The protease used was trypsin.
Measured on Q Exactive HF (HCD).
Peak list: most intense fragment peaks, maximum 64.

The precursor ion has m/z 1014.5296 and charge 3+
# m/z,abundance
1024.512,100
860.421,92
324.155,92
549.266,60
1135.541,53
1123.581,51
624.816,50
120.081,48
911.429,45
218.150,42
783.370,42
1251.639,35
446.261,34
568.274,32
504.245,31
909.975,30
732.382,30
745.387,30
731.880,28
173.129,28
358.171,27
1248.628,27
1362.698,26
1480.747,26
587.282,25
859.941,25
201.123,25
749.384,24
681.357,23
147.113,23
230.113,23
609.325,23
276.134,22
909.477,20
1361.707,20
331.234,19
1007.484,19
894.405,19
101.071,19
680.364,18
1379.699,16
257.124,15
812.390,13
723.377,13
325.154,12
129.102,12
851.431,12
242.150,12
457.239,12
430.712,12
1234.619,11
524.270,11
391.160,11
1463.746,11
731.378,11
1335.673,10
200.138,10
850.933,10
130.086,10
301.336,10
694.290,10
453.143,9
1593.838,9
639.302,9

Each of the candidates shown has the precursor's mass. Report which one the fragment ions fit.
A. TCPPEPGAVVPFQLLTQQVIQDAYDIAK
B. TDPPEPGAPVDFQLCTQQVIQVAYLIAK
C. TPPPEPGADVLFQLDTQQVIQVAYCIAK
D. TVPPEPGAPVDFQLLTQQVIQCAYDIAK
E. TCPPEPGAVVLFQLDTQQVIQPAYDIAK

D - TVPPEPGAPVDFQLLTQQVIQCAYDIAK.

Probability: 99%
Fragment assignments: imm. Q 101.071 | imm. F 120.081 | y1-H2O 129.102 | y1-NH3 130.086 | y1 147.113 | a2 173.129 | y2-H2O 200.138 | b2 201.123 | y2 218.150 | internal TQ 230.113 | internal QL 242.150 | internal QQ 257.124 | internal FQ 276.134 | internal PPE 324.155 | y3 331.234 | internal TQQ 358.171 | internal DFQ 391.160 | y4 446.261 | internal CAYD 453.143 | internal TQQV 457.239 | y9-NH3++ 504.245 | b5 524.270 | internal PPEPGA 549.266 | internal PVDFQ 587.282 | y5 609.325 | y6 680.364 | b8-H2O 731.378 | b8 749.384 | y7 783.370 | y8-NH3 894.405 | y16-NH3++ 909.477 | y16-NH3++ isotope 909.975 | y8 911.429 | y9-NH3 1007.484 | y9 1024.512 | y10 1123.581 | y11-NH3 1234.619 | y11 1251.639 | y12 1379.699 | y13 1480.747 | y14 1593.838